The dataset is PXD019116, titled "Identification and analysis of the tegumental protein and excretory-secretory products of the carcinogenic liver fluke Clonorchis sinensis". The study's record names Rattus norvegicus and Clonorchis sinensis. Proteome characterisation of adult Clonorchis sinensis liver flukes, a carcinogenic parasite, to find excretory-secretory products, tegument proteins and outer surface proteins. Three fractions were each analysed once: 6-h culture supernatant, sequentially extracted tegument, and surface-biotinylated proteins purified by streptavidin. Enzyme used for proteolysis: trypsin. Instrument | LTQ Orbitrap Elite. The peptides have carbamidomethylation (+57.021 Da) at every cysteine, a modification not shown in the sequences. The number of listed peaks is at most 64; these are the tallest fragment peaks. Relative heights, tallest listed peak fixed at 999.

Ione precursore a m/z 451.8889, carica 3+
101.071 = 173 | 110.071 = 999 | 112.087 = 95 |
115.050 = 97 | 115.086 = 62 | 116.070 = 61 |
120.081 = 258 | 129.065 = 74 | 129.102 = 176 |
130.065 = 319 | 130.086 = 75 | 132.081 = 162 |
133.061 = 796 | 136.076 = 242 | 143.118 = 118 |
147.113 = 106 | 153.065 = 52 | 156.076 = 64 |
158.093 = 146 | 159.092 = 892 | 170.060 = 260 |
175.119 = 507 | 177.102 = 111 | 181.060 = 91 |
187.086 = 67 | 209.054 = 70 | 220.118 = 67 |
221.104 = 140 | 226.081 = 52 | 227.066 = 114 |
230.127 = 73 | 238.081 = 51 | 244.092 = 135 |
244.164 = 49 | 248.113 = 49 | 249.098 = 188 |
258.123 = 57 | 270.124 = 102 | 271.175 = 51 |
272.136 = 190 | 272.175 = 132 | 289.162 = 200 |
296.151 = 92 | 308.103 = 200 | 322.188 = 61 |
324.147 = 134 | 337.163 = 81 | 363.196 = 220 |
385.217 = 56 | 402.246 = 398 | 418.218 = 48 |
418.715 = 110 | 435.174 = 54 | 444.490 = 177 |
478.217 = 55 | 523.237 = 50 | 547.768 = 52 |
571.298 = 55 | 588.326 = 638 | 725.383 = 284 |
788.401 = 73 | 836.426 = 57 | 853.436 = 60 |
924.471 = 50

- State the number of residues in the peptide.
  Number of residues: 10.

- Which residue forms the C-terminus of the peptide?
  Arginine, symbol R.

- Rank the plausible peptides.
  1. DQWAQHWINR - 0.99

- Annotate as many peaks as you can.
  110.07 -> Imm-H | 159.09 -> Imm-W | 588.33 -> y4 | 175.12 -> y1 | 402.25 -> y3 | 725.38 -> y5 | 363.20 -> y5 2+ | 289.16 -> y2 | 272.14 -> y2-NH3 | 101.07 -> Imm-Q | 158.09 -> y1-NH3 | 244.09 -> b2 | 324.15 -> internal HW | 227.07 -> b2-NH3 | 418.72 -> y6-NH3 2+ | 112.09 -> Imm-R-NH3 | 296.15 -> internal HW-CO | 337.16 -> internal AQH | 230.13 -> internal WA-CO | 853.44 -> y6 | 258.12 -> internal WA | 385.22 -> y3-NH3 | 571.30 -> y4-NH3 | 226.08 -> b2-H2O | 924.47 -> y7 | 523.24 -> internal WAQH